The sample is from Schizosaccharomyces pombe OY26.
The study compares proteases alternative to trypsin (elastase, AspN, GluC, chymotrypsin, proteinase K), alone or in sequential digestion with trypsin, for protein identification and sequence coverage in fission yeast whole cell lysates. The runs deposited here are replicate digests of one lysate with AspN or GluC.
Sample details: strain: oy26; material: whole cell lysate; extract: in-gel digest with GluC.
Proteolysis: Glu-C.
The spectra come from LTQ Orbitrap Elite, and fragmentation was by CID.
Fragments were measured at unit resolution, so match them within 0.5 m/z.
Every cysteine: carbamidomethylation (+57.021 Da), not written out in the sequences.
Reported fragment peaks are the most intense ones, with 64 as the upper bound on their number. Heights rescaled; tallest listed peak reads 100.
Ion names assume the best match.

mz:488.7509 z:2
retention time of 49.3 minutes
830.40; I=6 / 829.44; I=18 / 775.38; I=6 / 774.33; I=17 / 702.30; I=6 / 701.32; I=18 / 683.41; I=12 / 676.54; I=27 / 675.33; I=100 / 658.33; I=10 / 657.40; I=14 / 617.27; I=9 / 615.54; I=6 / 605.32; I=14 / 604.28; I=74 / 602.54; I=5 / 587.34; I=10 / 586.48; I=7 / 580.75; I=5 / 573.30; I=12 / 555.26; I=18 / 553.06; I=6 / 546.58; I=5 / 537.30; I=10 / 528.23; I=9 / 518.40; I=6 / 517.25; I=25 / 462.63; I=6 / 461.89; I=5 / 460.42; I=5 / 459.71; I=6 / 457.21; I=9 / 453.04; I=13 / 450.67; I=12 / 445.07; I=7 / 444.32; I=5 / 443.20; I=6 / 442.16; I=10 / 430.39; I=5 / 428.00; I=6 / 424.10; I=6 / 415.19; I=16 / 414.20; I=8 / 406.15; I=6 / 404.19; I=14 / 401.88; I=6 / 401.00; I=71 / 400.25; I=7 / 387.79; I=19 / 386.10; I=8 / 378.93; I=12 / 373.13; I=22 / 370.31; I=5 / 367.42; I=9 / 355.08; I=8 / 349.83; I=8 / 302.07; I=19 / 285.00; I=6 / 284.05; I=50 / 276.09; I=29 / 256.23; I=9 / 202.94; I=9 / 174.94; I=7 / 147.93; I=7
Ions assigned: [(147.93, "y1"), (174.94, "a2"), (202.94, "b2"), (276.09, "y2"), (284.05, "b3-H2O"), (302.07, "b3"), (355.08, "b4-H2O"), (373.13, "b4"), (387.79, "y7^2+"), (404.19, "y3"), (415.19, "b8^2+"), (442.16, "b5-H2O"), (517.25, "y4"), (518.40, "y4 isotope"), (555.26, "b6-H2O"), (573.30, "b6"), (604.28, "y5"), (605.32, "y5 isotope"), (675.33, "y6"), (701.32, "b7"), (702.30, "b7 isotope"), (774.33, "y7"), (775.38, "y7 isotope"), (829.44, "b8"), (830.40, "b8 isotope")]
Top candidate: DSVASLQKE
Estimated confidence: 99%
PTMs: none; Explained intensity: 58%; Cleavages seen: 7 of 8; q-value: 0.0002; Protein match: Sporulation-specific protein 15 (spo15, Q10411); Position in protein: 1653-1661; Measured neutral mass: 975.487 Da